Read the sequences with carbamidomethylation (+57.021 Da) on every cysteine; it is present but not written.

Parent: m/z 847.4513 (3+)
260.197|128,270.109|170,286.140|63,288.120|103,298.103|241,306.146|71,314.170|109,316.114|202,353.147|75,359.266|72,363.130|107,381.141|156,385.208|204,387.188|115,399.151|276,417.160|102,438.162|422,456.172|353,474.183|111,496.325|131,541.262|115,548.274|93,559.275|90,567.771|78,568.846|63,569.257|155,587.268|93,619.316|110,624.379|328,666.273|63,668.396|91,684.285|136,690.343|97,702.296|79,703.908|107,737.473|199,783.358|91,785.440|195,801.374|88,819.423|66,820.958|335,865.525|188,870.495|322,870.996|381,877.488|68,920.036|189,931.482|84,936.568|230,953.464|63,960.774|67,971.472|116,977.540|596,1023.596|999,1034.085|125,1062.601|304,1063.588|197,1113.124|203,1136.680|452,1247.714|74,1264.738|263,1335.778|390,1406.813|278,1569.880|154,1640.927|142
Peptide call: EGETGIDVVAYAAQISAQLGAHVIK (confidence 0.99)
Modifications: none
Elemental formula: C112H182N30O37
Bonds covered: 20 of 24
Source protein: fructose-bisphosphate aldolase (MXAN_3743, Q1D5Z8)
Position in protein: 198-222
Species: Myxococcus xanthus
Residues the ladder does not order: E1-E3, G20-A21, I24-K25
Fragment ions:
260.197|128 = y2+,270.109|170 = ?,286.140|63 = internal-GID,288.120|103 = a3+,298.103|241 = b3-H2O+,306.146|71 = internal-AYA,314.170|109 = internal-DVV,316.114|202 = b3+,353.147|75 = ?,359.266|72 = y3+,363.130|107 = ?,381.141|156 = ?,385.208|204 = internal-GIDV,387.188|115 = internal-TGID,399.151|276 = b4-H2O+,417.160|102 = b4+,438.162|422 = ?,456.172|353 = b5-H2O+,474.183|111 = b5+,496.325|131 = y4+,541.262|115 = ?,548.274|93 = ?,559.275|90 = a6+,567.771|78 = ?,568.846|63 = y11++,569.257|155 = b6-H2O+,587.268|93 = b6+,619.316|110 = ?,624.379|328 = y6+,666.273|63 = ?,668.396|91 = y13++,684.285|136 = b7-H2O+,690.343|97 = ?,702.296|79 = b7+,703.908|107 = y14++,737.473|199 = y7+,783.358|91 = b8-H2O+,785.440|195 = y15++,801.374|88 = b8+,819.423|66 = ?,820.958|335 = y16++,865.525|188 = y8+,870.495|322 = y17++,870.996|381 = y17++ iso1,877.488|68 = ?,920.036|189 = y18++,931.482|84 = ?,936.568|230 = y9+,953.464|63 = b10-H2O+,960.774|67 = ?,971.472|116 = b10+,977.540|596 = y19++,1023.596|999 = y10+,1034.085|125 = y20++,1062.601|304 = y21++,1063.588|197 = ?,1113.124|203 = y22++,1136.680|452 = y11+,1247.714|74 = y12-NH3+,1264.738|263 = y12+,1335.778|390 = y13+,1406.813|278 = y14+,1569.880|154 = y15+,1640.927|142 = y16+

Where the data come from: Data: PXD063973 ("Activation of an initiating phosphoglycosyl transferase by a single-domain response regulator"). This sample is of Myxococcus xanthus DK 1622 origin. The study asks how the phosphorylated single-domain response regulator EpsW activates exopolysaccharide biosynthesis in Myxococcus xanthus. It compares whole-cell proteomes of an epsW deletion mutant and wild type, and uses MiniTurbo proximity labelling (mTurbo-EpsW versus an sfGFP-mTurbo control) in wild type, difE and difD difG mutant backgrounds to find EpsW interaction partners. Recorded for this sample: strain: DK1622 background; material: cells. Protease used: trypsin. Spectra from Orbitrap Exploris 480, fragmentation method HCD.